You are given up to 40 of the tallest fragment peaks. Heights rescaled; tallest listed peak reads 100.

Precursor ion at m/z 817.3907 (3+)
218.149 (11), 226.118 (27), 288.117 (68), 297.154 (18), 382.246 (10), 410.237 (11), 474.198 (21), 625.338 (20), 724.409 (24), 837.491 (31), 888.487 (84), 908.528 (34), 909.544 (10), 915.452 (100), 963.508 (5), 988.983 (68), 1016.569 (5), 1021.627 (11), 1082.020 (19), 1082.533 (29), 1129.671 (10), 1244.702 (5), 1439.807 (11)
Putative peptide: TGEWFGSDYYDLKPDLMTIAK (confidence 90%)
Calculated monoisotopic mass: 2449.1512 Da; Error: -0.4 ppm; Matched intensity: 62%; Bond coverage: 8 of 20; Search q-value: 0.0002; Source protein: Polyamine:pyruvate transaminase (spuC-II, Q88CJ8); Position in protein: 269-289; Organism: Pseudomonas putida; Measured neutral mass: 2449.150 Da; Order taken from the database: T1-E3, G6-Y10, P14-I19, A20-K21
Matched peaks: y2 at 218.15; b3 at 288.12; b4 at 474.20; y8 at 888.49; y16(2+) at 915.45; y17(2+) at 988.98; y9 at 1016.57; y18(2+) at 1082.02; y10 at 1129.67; y11 at 1244.70

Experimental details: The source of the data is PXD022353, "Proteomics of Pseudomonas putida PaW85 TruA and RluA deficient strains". The analysed material came from Pseudomonas putida KT2440. Recorded for this sample: strain: PaW85 (KT2440 isogenic); material: whole cells; genotype: truA deletion; medium: M9 glucose + casamino acids; time: mid-log phase. Proteins were digested with trypsin. The spectra were recorded on LTQ Orbitrap XL.